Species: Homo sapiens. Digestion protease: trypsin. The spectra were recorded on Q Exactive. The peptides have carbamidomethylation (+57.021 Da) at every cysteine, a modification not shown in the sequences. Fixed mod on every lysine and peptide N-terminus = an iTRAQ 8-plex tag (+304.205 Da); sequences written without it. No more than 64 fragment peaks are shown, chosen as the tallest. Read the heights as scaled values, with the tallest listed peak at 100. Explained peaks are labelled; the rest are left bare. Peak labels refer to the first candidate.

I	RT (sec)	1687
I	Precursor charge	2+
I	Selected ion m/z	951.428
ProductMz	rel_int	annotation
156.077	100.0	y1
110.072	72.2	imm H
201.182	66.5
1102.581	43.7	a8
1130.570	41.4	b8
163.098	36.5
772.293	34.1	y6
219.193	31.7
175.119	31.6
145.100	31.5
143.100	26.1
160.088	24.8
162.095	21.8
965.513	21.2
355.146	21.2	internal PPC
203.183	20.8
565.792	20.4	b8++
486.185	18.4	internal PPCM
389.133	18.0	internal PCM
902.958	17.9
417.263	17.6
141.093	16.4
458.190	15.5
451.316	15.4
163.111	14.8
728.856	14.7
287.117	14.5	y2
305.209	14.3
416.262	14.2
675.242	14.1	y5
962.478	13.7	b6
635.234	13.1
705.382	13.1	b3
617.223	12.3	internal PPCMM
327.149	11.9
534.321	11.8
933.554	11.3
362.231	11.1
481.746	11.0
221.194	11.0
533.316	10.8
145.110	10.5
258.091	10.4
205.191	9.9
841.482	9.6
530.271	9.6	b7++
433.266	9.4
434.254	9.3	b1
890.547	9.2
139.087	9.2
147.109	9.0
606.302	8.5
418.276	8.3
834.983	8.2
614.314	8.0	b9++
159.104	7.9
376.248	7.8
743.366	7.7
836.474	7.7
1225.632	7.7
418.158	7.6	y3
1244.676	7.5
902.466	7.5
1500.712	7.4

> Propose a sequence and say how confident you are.
ERDEAGPAPPCMMH - 99%

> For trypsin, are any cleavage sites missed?
Yes: after R2 (1 in all).

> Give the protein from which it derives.
Tubulointerstitial nephritis antigen-like (TINAGL1, Q9GZM7), residues 299 to 312.

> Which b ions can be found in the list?
b1, b3, b6, b7, b8 and b9.

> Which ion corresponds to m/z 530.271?
The ion observed at m/z 530.271 is b7++. It represents the first 7 residues (ERDEAGP), charge 2+.